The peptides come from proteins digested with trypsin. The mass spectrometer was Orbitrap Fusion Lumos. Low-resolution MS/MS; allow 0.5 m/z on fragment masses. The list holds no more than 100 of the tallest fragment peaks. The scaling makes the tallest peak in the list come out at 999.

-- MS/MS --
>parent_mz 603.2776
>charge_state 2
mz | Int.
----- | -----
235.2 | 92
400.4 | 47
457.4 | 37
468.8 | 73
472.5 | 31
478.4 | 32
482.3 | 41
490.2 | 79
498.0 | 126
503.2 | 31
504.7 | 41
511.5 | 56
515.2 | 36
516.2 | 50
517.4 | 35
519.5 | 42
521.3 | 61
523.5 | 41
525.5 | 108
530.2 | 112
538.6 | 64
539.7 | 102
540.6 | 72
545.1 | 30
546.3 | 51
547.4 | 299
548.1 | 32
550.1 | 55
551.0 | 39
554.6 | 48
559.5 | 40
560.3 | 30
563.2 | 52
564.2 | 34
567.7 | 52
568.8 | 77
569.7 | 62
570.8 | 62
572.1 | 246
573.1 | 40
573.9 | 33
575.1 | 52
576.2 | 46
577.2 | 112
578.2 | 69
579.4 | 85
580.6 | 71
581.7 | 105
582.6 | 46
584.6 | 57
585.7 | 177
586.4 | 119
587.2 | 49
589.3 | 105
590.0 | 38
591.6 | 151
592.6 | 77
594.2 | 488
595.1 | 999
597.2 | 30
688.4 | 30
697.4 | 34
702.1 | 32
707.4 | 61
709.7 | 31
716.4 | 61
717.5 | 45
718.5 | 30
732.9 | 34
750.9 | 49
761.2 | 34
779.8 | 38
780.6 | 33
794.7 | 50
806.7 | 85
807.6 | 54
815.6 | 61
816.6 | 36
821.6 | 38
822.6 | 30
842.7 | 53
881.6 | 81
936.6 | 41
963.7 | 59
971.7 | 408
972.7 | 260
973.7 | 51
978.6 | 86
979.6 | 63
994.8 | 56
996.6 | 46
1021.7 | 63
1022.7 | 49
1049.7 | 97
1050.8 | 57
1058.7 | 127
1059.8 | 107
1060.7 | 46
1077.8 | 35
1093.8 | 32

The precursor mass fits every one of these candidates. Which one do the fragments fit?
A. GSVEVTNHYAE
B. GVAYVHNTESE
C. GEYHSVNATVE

Answer: B, GVAYVHNTESE. Number of matched b and y ions: 6 for A, 13 for B and 4 for C.

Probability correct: 98%
Ions assigned:
y2	235.2
y9^2+	525.5
b10^2+	530.2
y5	579.4
precursor-H2O^2+	594.2
y6	716.4
y7	815.6
y7 13C	816.6
b9	971.7
b9 13C	972.7
y8	978.6
y8 13C	979.6
y9	1049.7
y9 13C	1050.8
b10	1058.7
b10 13C	1059.8